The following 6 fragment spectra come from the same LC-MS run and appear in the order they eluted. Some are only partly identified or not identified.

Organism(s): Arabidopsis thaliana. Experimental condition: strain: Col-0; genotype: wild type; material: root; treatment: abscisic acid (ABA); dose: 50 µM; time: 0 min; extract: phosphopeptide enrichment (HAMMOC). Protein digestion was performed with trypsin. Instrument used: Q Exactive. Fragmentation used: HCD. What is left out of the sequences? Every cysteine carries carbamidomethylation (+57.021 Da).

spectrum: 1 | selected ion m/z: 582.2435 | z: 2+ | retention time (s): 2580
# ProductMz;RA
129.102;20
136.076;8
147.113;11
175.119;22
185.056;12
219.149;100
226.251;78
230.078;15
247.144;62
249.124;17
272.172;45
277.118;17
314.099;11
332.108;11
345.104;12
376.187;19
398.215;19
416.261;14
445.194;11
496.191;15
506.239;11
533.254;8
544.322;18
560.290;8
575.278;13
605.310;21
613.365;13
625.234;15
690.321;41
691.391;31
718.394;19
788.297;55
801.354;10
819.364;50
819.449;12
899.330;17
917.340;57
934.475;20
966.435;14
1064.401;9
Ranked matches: {"VFEYEGS[Phospho]PR": 0.99}
Explained intensity: 61%
Cleavages seen: 7 of 8
Observed mass: 1162.472 Da
Residues the ladder does not order: G6-S7
Peak identities: 175.119 y1; 272.172 y2; 496.191 y4; 625.234 y5; 788.297 y6; 917.340 y7; 1064.401 y8; 247.144 b2; 376.187 b3; 398.215 y4-H3PO4; 690.321 y6-H3PO4; 819.364 y7-H3PO4; 899.330 y7-H2O; 966.435 y8-H3PO4; 219.149 a2; 533.254 precursor-H3PO4++; 249.124 int(FE-CO); 277.118 int(FE); 136.076 imm. Y

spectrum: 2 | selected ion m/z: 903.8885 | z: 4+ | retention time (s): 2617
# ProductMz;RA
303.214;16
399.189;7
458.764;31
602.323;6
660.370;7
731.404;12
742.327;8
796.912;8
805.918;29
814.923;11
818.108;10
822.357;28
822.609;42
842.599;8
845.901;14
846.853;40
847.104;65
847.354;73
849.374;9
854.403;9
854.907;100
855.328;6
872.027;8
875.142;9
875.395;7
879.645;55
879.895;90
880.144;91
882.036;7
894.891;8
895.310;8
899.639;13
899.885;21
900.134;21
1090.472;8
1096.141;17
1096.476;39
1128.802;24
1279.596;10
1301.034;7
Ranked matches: {"TKPS[Phospho]VDDLDGSDDDDEEERPDATNGKAEVEKR": 0.40, "T[Phospho]KPSVDDLDGSDDDDEEERPDATNGKAEVEKR": 0.15, "another sequence or form": 0.45}
The peaks do not settle the modification site.
Observed mass: 3611.525 Da
Peak identities for the leading candidate: 303.214 y2; 660.370 y5; 731.404 y6; 458.764 y8++; 899.639 precursor-NH3++++; 899.885 precursor-NH3++++ isotope; 900.134 precursor-NH3++++ 2nd isotope

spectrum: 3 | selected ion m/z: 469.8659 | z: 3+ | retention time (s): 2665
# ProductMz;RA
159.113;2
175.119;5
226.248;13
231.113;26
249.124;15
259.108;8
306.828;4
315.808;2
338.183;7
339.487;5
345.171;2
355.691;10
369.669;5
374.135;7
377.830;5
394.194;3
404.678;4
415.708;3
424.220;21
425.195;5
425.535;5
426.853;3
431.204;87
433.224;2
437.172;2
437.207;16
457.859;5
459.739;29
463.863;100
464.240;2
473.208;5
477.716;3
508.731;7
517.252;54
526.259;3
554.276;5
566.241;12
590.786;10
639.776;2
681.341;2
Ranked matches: {"EFDAHRFS[Phospho]YR": 0.99}
Explained intensity: 66%
Cleavages seen: 7 of 9
Observed mass: 1406.576 Da
Residues the ladder does not order: R6-S8
Peak identities: 175.119 y1; 338.183 y2; 404.678 y5++; 473.208 y6++; 508.731 y7++; 339.487 y7+++; 566.241 y8++; 377.830 y8+++; 639.776 y9++; 426.853 y9+++; 554.276 y4-H3PO4; 355.691 y5-H3PO4++; 424.220 y6-H3PO4++; 459.739 y7-H3PO4++; 517.252 y8-H3PO4++; 590.786 y9-H3PO4++; 259.108 b2-H2O; 374.135 b3-H2O; 369.669 b6-H2O++; 249.124 a2; 437.207 precursor-H3PO4+++; 463.863 precursor-H2O+++

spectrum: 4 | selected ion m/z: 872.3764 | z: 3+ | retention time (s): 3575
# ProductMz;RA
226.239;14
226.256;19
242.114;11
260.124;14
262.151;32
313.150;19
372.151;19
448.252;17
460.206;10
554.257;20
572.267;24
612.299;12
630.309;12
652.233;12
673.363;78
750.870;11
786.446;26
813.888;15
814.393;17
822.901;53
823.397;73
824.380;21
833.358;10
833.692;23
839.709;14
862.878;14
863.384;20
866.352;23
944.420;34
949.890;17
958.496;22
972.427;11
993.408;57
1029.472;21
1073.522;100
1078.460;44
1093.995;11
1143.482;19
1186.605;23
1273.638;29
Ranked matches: {"TASAEGLSTNTGEEASAIT[Phospho]HDETSR": 0.30, "TASAEGLSTNTGEEAS[Phospho]AITHDETSR": 0.25, "TASAEGLSTNTGEEASAITHDET[Phospho]SR": 0.20, "TASAEGLSTNTGEEASAITHDETS[Phospho]R": 0.05, "another sequence or form": 0.20}
The peaks do not settle the modification site.
Organism: Arabidopsis thaliana
Observed mass: 2614.107 Da
Peak identities for the leading candidate: 262.151 y2; 949.890 y17++; 993.408 y18++; 1078.460 y20++; 260.124 b3; 460.206 b5; 630.309 b7; 944.420 y18-H3PO4++; 1029.472 y20-H3PO4++; 1093.995 y21-H3PO4++; 242.114 b3-H2O; 313.150 b4-H2O; 612.299 b7-H2O; 839.709 precursor-H3PO4+++

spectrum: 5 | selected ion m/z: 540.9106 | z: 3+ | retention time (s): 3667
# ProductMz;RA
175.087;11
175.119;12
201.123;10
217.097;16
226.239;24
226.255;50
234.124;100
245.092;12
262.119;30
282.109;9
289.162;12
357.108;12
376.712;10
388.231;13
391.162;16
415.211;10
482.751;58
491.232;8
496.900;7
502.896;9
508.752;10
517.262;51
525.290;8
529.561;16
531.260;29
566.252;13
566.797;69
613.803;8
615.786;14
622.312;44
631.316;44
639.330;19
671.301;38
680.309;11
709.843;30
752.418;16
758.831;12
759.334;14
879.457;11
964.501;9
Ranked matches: {"NFEVS[Phospho]PDINHVNR": 0.99}
Explained intensity: 68%
Cleavages seen: 11 of 12
Observed mass: 1619.710 Da
Residues the ladder does not order: P6-D7
Peak identities: 175.119 y1; 289.162 y2; 388.231 y3; 525.290 y4; 639.330 y5; 752.418 y6; 376.712 y6++; 964.501 y8; 482.751 y8++; 566.252 y9++; 615.786 y10++; 680.309 y11++; 502.896 y12+++; 262.119 b2; 391.162 b3; 622.312 y5-NH3; 517.262 y9-H3PO4++; 566.797 y10-H3PO4++; 631.316 y11-H3PO4++; 671.301 y11-H2O++; 245.092 b2-NH3; 234.124 a2

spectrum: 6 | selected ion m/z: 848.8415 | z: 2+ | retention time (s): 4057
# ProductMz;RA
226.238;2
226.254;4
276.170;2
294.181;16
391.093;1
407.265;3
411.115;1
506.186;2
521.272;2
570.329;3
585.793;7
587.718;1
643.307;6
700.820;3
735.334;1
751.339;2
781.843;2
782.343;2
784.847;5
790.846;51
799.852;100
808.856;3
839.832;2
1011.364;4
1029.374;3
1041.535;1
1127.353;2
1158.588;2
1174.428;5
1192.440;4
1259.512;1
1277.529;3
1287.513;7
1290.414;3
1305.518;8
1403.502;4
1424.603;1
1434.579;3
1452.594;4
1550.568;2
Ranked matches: {"[Acetyl]-SS[Phospho]DDEGREEYLFK": 0.80, "[Acetyl]-S[Phospho]SDDEGREEYLFK": 0.15}
The peaks do not settle the modification site.
Observed mass: 1695.668 Da
Peak identities for the leading candidate: 294.181 y2; 407.265 y3; 570.329 y4; 1041.535 y8; 521.272 y8++; 585.793 y9++; 643.307 y10++; 700.820 y11++; 1127.353 b9; 1290.414 b10; 1403.502 b11; 1550.568 b12; 276.170 y2-H2O; 735.334 y12-H3PO4++; 1029.374 b9-H3PO4; 1192.440 b10-H3PO4; 1305.518 b11-H3PO4; 1452.594 b12-H3PO4; 799.852 precursor-H3PO4++; 839.832 precursor-H2O++